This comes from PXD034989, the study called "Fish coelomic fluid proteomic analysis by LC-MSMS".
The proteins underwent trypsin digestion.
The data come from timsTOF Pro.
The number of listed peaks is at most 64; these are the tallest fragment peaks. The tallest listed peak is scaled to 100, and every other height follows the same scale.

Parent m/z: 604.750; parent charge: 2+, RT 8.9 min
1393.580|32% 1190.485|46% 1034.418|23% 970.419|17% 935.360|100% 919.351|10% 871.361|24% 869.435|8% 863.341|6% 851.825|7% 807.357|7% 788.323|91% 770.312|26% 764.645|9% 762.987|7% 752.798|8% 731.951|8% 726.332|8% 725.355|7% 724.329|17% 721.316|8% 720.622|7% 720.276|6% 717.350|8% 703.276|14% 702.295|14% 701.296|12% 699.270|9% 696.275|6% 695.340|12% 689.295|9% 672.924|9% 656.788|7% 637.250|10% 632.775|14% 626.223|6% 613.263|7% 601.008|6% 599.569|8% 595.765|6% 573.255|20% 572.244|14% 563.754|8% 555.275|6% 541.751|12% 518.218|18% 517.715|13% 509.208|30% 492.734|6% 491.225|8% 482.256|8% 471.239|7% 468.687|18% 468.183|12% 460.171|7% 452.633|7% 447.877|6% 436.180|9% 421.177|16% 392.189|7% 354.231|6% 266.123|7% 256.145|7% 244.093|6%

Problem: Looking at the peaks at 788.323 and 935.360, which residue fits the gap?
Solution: Difference 147.037, in line with methionine (M) with oxidation (residue mass 147.035).

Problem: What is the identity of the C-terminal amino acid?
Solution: Arginine, written R.

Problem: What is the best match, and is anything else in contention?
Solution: SSVM(ox)SEM(ox)YSR - almost certain, 99%

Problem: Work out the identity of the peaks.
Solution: 572.244: y4; 701.296: y5; 788.323: y6; 935.360: y7; 468.183: y7²⁺; 1034.418: y8; 517.715: y8²⁺; 421.177: b4; 637.250: b6; 724.329: y6-CH4SO; 770.312: y6-H2O; 871.361: y7-CH4SO; 509.208: y8-NH3²⁺

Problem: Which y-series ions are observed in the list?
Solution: y4, y5, y6, y7 and y8.

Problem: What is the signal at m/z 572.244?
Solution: Ion: y4. m/z: 572.244. Corresponds to the last 4 residues (MYSR), charge 1+.

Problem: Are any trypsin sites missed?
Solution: Missed cleavages: none.